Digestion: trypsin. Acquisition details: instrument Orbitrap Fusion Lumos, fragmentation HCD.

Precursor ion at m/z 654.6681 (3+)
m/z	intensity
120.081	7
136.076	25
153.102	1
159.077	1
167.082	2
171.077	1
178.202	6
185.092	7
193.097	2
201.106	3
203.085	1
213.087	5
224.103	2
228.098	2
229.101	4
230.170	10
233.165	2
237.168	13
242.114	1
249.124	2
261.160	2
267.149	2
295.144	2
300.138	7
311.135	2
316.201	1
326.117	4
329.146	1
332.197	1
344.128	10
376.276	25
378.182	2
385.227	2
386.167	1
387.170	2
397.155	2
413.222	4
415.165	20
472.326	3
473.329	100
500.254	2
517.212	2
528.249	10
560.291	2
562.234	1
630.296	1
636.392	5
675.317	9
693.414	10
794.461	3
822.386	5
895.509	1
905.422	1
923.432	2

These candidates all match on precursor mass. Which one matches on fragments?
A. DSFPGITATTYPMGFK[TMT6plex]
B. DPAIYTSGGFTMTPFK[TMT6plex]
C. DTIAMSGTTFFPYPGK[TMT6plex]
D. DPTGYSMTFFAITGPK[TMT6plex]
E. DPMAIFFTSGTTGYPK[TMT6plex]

Selected: E, DPMAIFFTSGTTGYPK[TMT6plex]. In terms of matched b and y ions, the counts are 1 for A, 2 for B, 2 for C, 5 for D and 14 for E.

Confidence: near certain
Labelled peaks: 376.276 (y(1)+), 473.329 (y(2)+), 237.168 (y(2)++), 636.392 (y(3)+), 693.414 (y(4)+), 794.461 (y(5)+), 895.509 (y(6)+), 213.087 (b(2)+), 344.128 (b(3)+), 415.165 (b(4)+), 528.249 (b(5)+), 675.317 (b(6)+), 822.386 (b(7)+), 923.432 (b(8)+), 326.117 (b(3)-H2O+), 397.155 (b(4)-H2O+), 905.422 (b(8)-H2O+), 185.092 (a(2)+), 387.170 (a(4)+), 500.254 (a(5)+), 159.077 (internal GT), 201.106 (internal PM-CO), 203.085 (internal MA), 229.101 (internal PM), 233.165 (internal IF-CO), 249.124 (internal FT), 261.160 (internal IF), 267.149 (internal FF-CO), 295.144 (internal FF), 300.138 (internal PMA), 332.197 (internal AIF), 413.222 (internal PMAI), 560.291 (internal PMAIF), 120.081 (F immonium), 136.076 (Y immonium), 230.170 (whole tag)